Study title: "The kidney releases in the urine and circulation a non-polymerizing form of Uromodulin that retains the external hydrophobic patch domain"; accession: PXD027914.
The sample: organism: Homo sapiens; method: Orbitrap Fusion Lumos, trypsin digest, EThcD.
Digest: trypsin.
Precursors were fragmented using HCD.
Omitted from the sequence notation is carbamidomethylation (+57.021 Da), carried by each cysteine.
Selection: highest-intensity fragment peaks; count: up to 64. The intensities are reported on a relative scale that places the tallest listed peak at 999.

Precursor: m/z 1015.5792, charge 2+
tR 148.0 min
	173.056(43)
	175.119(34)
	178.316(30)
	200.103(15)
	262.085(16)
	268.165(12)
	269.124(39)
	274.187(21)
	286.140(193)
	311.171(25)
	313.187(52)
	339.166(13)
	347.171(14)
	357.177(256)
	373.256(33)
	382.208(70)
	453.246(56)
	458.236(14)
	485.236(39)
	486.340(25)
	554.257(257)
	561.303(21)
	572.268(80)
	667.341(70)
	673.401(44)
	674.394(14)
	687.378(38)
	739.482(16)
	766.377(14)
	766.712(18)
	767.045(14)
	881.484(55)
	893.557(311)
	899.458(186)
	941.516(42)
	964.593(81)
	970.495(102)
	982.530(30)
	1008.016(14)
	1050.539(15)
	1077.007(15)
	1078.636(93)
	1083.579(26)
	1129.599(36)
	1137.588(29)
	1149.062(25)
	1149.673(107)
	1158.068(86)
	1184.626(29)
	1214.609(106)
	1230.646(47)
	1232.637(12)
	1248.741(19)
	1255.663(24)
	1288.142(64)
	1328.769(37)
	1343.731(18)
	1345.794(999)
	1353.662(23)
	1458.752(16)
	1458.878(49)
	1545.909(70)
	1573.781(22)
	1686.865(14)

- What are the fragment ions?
  * 175.12 = y1
* 274.19 = y2
* 373.26 = y3
* 486.34 = y4
* 739.48 = y7
* 893.56 = y9
* 964.59 = y10
* 1078.64 = y11
* 1149.67 = y12
* 1248.74 = y13
* 1345.79 = y14
* 673.40 = y14²⁺
* 1458.88 = y15
* 1545.91 = y16
* 173.06 = b1
* 286.14 = b2
* 357.18 = b3
* 485.24 = b4
* 572.27 = b5
* 1137.59 = b11
* 1328.77 = y14-NH3
* 339.17 = b3-H2O
* 554.26 = b5-H2O
* 667.34 = b6-H2O
* 200.10 = internal AQ
* 268.17 = internal PVA
* 311.17 = internal GPGV
* 313.19 = internal LAQ
* 382.21 = internal PVAN
* 453.25 = internal PVANA

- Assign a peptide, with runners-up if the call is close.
  1. [Carbamyl]-ELAQSLPVANAPGPGVIVVR: 90%